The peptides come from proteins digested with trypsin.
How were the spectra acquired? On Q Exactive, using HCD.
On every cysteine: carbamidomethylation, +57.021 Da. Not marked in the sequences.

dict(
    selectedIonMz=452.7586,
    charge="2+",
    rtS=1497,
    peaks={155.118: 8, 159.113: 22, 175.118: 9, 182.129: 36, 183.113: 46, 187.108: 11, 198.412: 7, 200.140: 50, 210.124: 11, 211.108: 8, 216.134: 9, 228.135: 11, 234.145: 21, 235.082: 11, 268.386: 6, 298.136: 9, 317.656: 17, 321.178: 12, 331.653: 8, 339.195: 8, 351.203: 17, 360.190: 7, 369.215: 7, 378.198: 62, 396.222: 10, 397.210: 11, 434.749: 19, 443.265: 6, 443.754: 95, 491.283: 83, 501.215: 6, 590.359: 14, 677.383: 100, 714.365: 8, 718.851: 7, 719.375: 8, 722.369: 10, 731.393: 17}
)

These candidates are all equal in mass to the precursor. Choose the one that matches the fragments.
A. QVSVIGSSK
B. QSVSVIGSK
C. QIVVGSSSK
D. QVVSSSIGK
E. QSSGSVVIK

Candidate A.

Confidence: secure
Peak assignments:
677.383  y7
443.754  p-H2O^2
491.283  y5
378.198  y4
200.140  a2
159.113  VS-CO internal
234.145  y2
321.178  y3
210.124  b2-H2O
228.135  b2
187.108  VS internal
397.210  b4-NH3
396.222  b4-H2O
216.134  y2-H2O
298.136  b3-NH3
339.195  y7^2
211.108  b2-NH3
360.190  y4-H2O